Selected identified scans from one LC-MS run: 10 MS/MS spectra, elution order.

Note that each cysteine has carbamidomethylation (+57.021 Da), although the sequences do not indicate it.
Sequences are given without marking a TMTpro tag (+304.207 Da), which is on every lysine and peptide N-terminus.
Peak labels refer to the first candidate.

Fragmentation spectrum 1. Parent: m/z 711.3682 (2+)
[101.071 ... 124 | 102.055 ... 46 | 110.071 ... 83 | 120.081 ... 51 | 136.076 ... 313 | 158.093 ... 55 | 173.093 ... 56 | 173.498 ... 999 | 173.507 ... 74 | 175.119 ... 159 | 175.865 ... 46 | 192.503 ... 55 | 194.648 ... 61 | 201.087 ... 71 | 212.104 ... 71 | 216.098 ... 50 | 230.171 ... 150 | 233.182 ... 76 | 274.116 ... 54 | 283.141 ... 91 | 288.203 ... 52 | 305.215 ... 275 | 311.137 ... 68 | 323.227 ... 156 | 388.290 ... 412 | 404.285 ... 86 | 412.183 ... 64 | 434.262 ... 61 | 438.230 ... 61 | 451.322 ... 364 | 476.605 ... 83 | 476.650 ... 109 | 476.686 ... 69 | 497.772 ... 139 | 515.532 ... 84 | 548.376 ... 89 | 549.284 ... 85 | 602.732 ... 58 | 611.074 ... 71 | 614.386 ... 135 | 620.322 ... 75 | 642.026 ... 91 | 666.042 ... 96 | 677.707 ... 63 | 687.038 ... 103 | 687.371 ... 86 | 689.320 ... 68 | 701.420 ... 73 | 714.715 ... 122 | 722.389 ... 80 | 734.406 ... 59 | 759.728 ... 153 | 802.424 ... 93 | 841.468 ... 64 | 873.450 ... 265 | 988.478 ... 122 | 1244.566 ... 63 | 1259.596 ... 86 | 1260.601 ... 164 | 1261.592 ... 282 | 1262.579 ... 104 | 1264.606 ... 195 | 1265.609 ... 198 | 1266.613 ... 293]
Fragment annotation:
  175.119 y1 +R
  689.320 y5
  802.424 y6 +I
  873.450 y7 +A
  988.478 y8 +D
  434.262 b1 +E
  549.284 b2 +D
  620.322 b3 +A
  158.093 y1-NH3
  102.055 E immonium
  136.076 Y immonium
  305.215 cleaved tag
Assignment: EDAISYYTR
Confidence: 98%
Other contenders: n/a
PTMs: only the fixed ones; Calculated monoisotopic mass: 1420.7159 Da; Matched intensity: 20%; Backbone bonds with an ion: 5 of 8

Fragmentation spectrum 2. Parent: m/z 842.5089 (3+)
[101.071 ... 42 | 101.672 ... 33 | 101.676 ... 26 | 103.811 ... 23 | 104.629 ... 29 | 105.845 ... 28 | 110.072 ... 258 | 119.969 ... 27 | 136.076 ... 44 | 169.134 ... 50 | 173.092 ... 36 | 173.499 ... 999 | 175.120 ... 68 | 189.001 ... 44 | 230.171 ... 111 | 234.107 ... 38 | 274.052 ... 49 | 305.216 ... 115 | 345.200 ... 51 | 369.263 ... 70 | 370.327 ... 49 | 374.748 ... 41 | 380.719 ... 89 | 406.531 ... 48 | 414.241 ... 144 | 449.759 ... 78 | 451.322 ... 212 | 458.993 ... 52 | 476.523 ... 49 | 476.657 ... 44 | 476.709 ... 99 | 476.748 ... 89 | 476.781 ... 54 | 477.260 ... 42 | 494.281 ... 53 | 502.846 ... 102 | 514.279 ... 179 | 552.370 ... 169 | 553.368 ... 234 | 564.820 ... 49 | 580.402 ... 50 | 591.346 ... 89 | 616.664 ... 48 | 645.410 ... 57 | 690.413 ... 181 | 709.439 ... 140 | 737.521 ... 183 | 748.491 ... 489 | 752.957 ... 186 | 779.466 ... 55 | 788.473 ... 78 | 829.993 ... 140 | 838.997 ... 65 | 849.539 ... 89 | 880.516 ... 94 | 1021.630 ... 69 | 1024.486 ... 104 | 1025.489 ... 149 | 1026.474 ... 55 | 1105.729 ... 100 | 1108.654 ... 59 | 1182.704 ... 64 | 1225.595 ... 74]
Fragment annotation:
  451.322 y1 +K
  552.370 y2 +T
  748.491 y4 +PV
  374.748 y4^2
  849.539 y5 +T
  1021.630 y7 +AT
  1108.654 y8 +S
  737.521 b1 +K
  369.263 b1^2
  502.846 b4^2 +PGL
  1105.729 b5 +T
  553.368 b5^2
  645.410 b7^2 +PS
  709.439 b8^2 +Q
  752.957 b9^2 +S
  788.473 b10^2 +A
  838.997 b11^2 +T
  779.466 b10-H2O^2
  829.993 b11-H2O^2
  880.516 b12-H2O^2
  101.071 Q immonium
  305.216 cleaved tag
Assignment: KPGLTPSQSATTPVTK
Confidence: 99%
Other contenders: n/a
PTMs: only the fixed ones; Calculated monoisotopic mass: 2524.5046 Da; Matched intensity: 42%; Backbone bonds with an ion: 11 of 15

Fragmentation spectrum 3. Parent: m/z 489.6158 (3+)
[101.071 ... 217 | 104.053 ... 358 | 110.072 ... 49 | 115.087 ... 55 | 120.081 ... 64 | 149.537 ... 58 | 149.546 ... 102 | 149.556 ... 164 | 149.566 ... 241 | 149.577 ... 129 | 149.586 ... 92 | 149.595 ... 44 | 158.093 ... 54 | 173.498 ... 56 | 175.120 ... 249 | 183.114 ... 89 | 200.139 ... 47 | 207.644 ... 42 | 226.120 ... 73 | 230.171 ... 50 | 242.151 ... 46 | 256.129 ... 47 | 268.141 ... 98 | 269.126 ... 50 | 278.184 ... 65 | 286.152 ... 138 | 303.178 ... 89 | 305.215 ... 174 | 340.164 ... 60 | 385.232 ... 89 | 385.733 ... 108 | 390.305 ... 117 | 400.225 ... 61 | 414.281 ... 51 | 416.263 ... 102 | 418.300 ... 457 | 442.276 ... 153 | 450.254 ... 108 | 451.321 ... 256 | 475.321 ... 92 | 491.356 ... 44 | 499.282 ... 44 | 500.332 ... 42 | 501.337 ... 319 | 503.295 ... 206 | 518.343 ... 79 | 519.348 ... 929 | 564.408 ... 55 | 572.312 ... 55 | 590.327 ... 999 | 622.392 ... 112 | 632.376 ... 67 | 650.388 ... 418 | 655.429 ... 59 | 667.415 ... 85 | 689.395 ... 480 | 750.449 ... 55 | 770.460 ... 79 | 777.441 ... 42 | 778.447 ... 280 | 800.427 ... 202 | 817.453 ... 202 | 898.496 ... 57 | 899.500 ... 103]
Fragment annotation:
  175.120 y1 +R
  303.178 y2 +Q
  416.263 y3 +L
  503.295 y4 +S
  590.327 y5 +S
  689.395 y6 +V
  817.453 y7 +Q
  418.300 b1 +L
  519.348 b2 +T
  650.388 b3 +M
  778.447 b4 +Q
  158.093 y1-NH3
  286.152 y2-NH3
  572.312 y5-H2O
  800.427 y7-NH3
  400.225 y7-H2O^2
  501.337 b2-H2O
  632.376 b3-H2O
  390.305 a1
  491.356 a2
  622.392 a3
  750.449 a4
  242.151 internal LQ
  101.071 Q immonium
  104.053 M immonium
  305.215 cleaved tag
Assignment: LTMQVSSLQR
Confidence: 99%
Other contenders: n/a
PTMs: only the fixed ones; Calculated monoisotopic mass: 1465.8247 Da; Matched intensity: 67%; Backbone bonds with an ion: 9 of 9

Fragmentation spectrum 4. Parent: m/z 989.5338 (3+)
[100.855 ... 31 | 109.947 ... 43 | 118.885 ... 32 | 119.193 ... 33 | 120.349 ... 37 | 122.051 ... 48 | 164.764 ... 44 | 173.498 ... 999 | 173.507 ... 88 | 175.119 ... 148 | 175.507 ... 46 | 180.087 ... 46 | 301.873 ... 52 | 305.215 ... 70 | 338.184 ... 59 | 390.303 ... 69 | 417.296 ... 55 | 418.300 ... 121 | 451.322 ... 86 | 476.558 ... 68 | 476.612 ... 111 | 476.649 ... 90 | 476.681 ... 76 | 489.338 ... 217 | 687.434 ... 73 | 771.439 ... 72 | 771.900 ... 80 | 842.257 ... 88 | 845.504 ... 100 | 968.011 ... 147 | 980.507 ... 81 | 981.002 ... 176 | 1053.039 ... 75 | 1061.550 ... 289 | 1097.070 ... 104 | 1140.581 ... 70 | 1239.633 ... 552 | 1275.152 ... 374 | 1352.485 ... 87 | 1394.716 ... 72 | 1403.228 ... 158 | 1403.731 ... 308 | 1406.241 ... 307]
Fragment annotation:
  175.119 y1 +R
  771.439 y7
  771.900 y15^2
  1061.550 y22^2
  1097.070 y23^2 +A
  1140.581 y24^2 +S
  1239.633 y26^2 +PT
  1275.152 y27^2 +A
  418.300 b1 +L
  489.338 b2 +A
  687.434 b4 +PT
  845.504 b6 +SA
  1053.039 y22-NH3^2
  390.303 a1
  305.215 cleaved tag
Assignment: LAPTSAPGPASVASSASGPERPSEAVLR
Confidence: 90%
Other contenders: n/a
PTMs: only the fixed ones; Calculated monoisotopic mass: 2965.5794 Da; Matched intensity: 41%; Backbone bonds with an ion: 8 of 27

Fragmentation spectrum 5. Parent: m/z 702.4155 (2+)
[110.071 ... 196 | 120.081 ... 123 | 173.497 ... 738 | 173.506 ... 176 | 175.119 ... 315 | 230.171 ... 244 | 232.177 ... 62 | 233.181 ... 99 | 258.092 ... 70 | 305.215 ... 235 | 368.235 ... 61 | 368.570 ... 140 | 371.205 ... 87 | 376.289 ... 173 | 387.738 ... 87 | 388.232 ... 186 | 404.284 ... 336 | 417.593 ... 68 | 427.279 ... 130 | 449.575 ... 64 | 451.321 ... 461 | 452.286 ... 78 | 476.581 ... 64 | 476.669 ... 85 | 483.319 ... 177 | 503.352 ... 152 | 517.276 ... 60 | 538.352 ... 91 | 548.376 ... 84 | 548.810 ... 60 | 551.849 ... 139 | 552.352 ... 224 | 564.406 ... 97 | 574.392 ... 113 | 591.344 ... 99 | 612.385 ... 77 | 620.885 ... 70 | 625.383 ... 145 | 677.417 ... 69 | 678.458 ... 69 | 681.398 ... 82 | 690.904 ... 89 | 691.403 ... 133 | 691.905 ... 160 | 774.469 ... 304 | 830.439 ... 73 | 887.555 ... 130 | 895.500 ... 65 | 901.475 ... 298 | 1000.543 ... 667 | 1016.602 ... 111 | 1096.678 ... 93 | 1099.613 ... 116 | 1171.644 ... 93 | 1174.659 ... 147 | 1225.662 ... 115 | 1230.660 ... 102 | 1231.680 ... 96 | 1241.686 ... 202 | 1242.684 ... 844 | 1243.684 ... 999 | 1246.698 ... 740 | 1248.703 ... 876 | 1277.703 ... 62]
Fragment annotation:
  175.119 y1 +R
  388.232 y3 +NV
  517.276 y4 +E
  830.439 y7 +EAL
  901.475 y8 +A
  1000.543 y9 +V
  404.284 b1 +V
  503.352 b2 +V
  574.392 b3 +A
  774.469 b5 +EA
  887.555 b6 +L
  1016.602 b7 +E
  371.205 y3-NH3
  376.289 a1
  305.215 cleaved tag
Assignment: VVAEALENVR
Confidence: 99%
Other contenders: n/a
PTMs: only the fixed ones; Calculated monoisotopic mass: 1402.8105 Da; Matched intensity: 26%; Backbone bonds with an ion: 7 of 9

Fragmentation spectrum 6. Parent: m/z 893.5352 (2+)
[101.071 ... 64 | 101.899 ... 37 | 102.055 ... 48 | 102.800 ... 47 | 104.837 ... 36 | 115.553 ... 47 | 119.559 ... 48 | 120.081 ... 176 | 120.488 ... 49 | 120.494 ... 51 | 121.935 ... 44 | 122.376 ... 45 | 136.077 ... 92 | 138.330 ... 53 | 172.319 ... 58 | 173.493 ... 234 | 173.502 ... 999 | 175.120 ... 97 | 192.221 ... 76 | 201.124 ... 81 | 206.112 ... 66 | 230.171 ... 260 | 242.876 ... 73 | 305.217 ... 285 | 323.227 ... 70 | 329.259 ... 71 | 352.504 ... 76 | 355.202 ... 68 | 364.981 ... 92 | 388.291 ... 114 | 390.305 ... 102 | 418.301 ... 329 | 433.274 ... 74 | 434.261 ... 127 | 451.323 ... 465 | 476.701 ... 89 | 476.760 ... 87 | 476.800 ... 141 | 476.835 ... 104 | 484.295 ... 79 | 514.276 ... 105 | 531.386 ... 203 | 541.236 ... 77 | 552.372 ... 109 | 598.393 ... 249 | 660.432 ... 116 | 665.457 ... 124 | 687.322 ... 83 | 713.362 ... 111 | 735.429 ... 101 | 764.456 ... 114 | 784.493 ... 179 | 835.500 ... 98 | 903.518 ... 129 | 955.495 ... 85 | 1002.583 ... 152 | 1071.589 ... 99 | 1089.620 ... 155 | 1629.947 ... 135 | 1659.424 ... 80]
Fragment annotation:
  451.323 y1 +K
  598.393 y2 +F
  784.493 y4 +SV
  418.301 b1 +L
  531.386 b2 +L
  660.432 b3 +E
  903.518 b5 +EN
  1002.583 b6 +V
  1089.620 b7 +S
  390.305 a1
  102.055 E immonium
  120.081 F immonium
  305.217 cleaved tag
Assignment: LLEENVSVFK
Confidence: 99%
Other contenders: n/a
PTMs: only the fixed ones; Calculated monoisotopic mass: 1785.0533 Da; Matched intensity: 34%; Backbone bonds with an ion: 8 of 9

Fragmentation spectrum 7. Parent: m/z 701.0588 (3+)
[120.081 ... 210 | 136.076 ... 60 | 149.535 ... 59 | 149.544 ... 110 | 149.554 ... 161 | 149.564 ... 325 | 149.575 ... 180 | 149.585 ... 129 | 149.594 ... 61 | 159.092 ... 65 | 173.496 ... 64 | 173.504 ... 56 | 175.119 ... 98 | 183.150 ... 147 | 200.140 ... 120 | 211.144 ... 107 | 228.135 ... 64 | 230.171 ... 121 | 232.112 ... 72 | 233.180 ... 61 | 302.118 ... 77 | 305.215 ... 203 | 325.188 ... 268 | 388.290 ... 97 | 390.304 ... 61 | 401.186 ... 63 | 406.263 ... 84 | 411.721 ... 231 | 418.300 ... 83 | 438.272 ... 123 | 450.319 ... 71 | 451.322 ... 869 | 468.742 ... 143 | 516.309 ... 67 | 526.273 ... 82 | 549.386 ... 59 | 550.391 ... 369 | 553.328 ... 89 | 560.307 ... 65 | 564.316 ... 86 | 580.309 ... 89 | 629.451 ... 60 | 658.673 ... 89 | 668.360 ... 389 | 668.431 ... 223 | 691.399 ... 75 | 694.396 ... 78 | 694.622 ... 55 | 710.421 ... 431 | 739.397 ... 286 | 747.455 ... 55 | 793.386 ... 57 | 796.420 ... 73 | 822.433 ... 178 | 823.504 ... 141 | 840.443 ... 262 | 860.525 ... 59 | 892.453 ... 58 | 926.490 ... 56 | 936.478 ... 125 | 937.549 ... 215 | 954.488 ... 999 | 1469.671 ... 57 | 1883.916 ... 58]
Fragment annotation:
  451.322 y1 +K
  550.391 y2 +V
  710.421 y3 +C
  823.504 y4 +L
  937.549 y5 +N
  406.263 b1 +T
  553.328 b2 +F
  668.360 b3 +D
  739.397 b4 +A
  840.443 b5 +T
  954.488 b6 +N
  822.433 b5-H2O
  936.478 b6-H2O
  926.490 a6
  183.150 internal PL-CO
  200.140 internal LN-CO
  211.144 internal PL
  228.135 internal LN
  325.188 internal NPL
  438.272 internal PLNL
  120.081 F immonium
  305.215 cleaved tag
Assignment: TFDATNPLNLCVK
Confidence: 99%
Other contenders: n/a
PTMs: only the fixed ones; Calculated monoisotopic mass: 2100.1535 Da; Matched intensity: 60%; Backbone bonds with an ion: 11 of 12

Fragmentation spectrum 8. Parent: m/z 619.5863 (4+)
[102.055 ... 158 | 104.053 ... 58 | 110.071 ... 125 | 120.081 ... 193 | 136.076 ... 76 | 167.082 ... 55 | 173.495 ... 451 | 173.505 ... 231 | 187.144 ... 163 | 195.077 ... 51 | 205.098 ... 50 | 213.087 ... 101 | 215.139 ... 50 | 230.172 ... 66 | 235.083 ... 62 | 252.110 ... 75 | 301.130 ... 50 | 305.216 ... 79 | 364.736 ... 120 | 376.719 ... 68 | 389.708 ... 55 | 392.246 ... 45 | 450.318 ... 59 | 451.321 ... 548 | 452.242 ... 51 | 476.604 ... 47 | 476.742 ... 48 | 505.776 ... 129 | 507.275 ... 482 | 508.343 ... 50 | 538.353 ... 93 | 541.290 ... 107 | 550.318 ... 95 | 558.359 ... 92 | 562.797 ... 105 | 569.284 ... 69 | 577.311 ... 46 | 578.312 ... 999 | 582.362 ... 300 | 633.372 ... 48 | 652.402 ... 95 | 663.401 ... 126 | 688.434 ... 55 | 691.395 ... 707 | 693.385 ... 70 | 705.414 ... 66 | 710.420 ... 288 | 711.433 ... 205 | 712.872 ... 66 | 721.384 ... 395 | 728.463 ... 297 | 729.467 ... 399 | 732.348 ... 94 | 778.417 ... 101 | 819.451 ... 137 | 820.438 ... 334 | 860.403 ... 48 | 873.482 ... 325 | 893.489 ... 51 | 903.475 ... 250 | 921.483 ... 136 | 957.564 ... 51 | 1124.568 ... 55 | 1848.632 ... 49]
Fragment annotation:
  451.321 y1 +K
  582.362 y2 +M
  710.420 y3 +Q
  873.482 y4 +Y
  505.776 y5^2 +H
  562.797 y6^2 +N
  721.384 y9^2 +GFL
  392.246 b1 +S
  507.275 b2 +D
  578.312 b3 +A
  691.395 b4 +L
  820.438 b5 +E
  921.483 b6 +T
  712.872 y9-NH3^2
  819.451 y11-H2O^2
  903.475 b6-H2O
  550.318 a3
  663.401 a4
  893.489 a6
  187.144 internal TL-CO
  205.098 internal GF
  215.139 internal TL
  252.110 internal NH
  301.130 internal HY
  102.055 E immonium
  104.053 M immonium
  110.071 H immonium
  120.081 F immonium
  136.076 Y immonium
  305.216 cleaved tag
Assignment: SDALETLGFLNHYQMK
Confidence: 99%
Other contenders: n/a
PTMs: only the fixed ones; Calculated monoisotopic mass: 2474.3125 Da; Matched intensity: 65%; Backbone bonds with an ion: 13 of 15

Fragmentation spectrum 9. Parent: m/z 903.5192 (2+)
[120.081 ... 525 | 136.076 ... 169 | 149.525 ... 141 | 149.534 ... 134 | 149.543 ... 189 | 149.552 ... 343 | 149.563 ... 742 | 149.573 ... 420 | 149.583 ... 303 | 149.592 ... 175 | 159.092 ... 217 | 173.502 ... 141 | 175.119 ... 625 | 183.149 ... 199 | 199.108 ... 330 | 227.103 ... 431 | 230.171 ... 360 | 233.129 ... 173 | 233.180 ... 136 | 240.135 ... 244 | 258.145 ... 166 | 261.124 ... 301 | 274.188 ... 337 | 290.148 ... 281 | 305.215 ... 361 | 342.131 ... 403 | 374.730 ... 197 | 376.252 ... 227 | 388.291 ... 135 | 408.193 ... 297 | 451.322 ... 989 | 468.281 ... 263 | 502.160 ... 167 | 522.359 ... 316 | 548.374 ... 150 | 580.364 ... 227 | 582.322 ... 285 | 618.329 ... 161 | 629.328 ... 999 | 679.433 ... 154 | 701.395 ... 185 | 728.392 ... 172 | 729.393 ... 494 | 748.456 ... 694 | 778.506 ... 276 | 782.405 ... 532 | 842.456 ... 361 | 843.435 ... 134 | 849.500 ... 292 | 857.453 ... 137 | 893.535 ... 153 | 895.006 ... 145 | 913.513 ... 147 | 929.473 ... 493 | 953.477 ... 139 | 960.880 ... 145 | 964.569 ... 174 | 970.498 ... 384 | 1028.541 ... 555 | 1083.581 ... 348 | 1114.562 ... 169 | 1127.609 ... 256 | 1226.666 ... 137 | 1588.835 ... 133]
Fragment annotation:
  451.322 y1 +K
  580.364 y2 +E
  679.433 y3 +V
  778.506 y4 +V
  893.535 y5 +D
  964.569 y6 +A
  468.281 b1 +Y
  582.322 b2 +N
  729.393 b3 +F
  913.513 b5 +IA
  1028.541 b6 +D
  1127.609 b7 +V
  701.395 a3
  895.006 prec-NH3^2
  120.081 F immonium
  136.076 Y immonium
  305.215 cleaved tag
Assignment: YNFIADVVEK
Confidence: 99%
Other contenders: n/a
PTMs: only the fixed ones; Calculated monoisotopic mass: 1805.0220 Da; Matched intensity: 28%; Backbone bonds with an ion: 9 of 9

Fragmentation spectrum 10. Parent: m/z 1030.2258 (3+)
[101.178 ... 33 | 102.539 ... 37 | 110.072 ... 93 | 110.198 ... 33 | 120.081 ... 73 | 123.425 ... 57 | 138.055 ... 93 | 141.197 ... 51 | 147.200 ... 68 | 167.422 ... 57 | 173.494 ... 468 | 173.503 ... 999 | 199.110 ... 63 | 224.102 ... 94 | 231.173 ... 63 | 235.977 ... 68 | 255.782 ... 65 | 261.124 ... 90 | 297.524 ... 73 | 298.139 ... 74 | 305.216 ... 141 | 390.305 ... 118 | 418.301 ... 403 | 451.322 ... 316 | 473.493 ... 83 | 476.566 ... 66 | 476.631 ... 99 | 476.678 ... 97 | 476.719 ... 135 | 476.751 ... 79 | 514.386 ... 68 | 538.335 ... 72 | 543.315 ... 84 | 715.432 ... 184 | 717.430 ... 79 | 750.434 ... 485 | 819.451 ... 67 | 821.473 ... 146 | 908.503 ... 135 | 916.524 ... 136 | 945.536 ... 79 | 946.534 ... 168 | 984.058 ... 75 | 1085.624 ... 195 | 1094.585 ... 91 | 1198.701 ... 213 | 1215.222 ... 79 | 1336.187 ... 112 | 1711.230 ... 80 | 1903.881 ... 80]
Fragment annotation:
  451.322 y1 +K
  750.434 y4 +PSD
  821.473 y5 +A
  908.503 y6 +S
  1094.585 y7 +W
  1336.187 y21^2
  418.301 b1 +L
  715.432 b4 +PAE
  1085.624 b7 +LQE
  1198.701 b8 +L
  916.524 b14^2
  390.305 a1
  298.139 internal PAE
  110.072 H immonium
  305.216 cleaved tag
Assignment: LPAELQELPGLTHQYWSAPSDK
Confidence: 90%
Other contenders: n/a
PTMs: only the fixed ones; Calculated monoisotopic mass: 3087.6526 Da; Matched intensity: 42%; Backbone bonds with an ion: 10 of 21

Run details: The material is from Mus musculus. The study tests whether the microbial metabolite imidazole propionate (ImP) drives atherosclerosis through the imidazoline-1 receptor in myeloid cells. Mouse bone marrow-derived macrophages and embryonic fibroblasts were treated in vitro with or without ImP (10 µM), with or without the receptor antagonist AGN192403, for 3 h, then analysed by proteomics and phosphoproteomics. Enzyme: trypsin. MS/MS on Orbitrap Fusion, fragmentation by HCD.